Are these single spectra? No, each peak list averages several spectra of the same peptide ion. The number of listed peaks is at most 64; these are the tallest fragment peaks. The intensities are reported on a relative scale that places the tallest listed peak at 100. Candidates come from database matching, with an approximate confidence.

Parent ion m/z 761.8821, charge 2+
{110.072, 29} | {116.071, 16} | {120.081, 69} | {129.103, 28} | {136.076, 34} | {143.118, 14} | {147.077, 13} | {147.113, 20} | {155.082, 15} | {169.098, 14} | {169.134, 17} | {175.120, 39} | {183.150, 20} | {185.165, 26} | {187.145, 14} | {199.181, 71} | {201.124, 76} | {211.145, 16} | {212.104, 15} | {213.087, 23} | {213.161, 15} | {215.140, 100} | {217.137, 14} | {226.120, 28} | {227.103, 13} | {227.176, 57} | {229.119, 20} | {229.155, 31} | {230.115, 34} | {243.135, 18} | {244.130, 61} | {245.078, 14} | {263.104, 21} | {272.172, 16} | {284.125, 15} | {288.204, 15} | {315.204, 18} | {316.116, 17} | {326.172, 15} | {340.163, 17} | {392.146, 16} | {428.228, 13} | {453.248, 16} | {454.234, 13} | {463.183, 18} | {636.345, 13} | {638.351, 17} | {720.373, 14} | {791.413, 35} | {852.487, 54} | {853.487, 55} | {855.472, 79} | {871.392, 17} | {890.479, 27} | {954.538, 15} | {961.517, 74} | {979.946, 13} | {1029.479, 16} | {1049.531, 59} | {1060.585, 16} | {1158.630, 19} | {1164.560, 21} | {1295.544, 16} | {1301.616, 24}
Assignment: FDEAVAVATAEMLR 0.99
Mods: none
Intensity explained: 19%
Annotation: 961.517 (y9) | 120.081 (F immonium) | 175.120 (y1) | 791.413 (y7) | 890.479 (y8) | 263.104 (b2) | 463.183 (b4) | 1060.585 (y10) | 392.146 (b3) | 288.204 (y2) | 720.373 (y6)

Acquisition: organism=Escherichia coli. Frag. method: HCD.